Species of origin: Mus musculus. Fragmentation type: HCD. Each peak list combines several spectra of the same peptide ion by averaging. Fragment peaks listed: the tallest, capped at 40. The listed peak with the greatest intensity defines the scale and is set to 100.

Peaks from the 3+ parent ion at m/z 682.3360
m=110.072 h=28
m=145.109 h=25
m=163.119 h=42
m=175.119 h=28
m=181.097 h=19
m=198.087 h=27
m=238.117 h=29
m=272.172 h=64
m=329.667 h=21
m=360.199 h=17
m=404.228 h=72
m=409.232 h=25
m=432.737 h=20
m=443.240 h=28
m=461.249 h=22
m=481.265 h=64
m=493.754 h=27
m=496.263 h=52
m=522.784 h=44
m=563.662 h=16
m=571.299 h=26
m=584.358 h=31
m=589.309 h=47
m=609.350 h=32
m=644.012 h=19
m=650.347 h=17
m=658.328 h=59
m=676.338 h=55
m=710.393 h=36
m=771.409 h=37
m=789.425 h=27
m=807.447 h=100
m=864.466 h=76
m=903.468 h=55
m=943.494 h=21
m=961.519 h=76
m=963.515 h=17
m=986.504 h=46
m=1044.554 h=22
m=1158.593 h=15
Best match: [+144.1021]-SQTQSLNT[+79.9663]PGPTLSHPR
Reliability: confident, 99%
PTMs: an iTRAQ 4-plex tag on the N-terminus and phosphorylation on T8
Chemical formula: C80[13C]3H138N26[15N]O31P
Monoisotopic mass: 2043.9861 Da
Protein match: Vinexin (Sorbs3, Q9R1Z8)
Order not shown by the fragments: S1-Q2
Explained peaks:
110.07 imm H
145.11 tag ion
175.12 y(1)
272.17 y(2)
360.20 b(2)
404.23 y(7)²⁺
409.23 y(3)
432.74 y(8)²⁺
443.24 b(3)-H2O
461.25 b(3)
481.27 y(9)²⁺
496.26 y(4)
522.78 y(10)-H3PO4²⁺
571.30 b(4)-H2O
589.31 b(4)
609.35 y(5)
658.33 b(5)-H2O
676.34 b(5)
710.39 y(6)
771.41 b(6)-H2O
789.43 b(6)
807.45 y(7)
864.47 y(8)
903.47 b(7)
961.52 y(9)
986.50 b(8)-H3PO4
1044.55 y(10)-H3PO4
1158.59 y(11)-H3PO4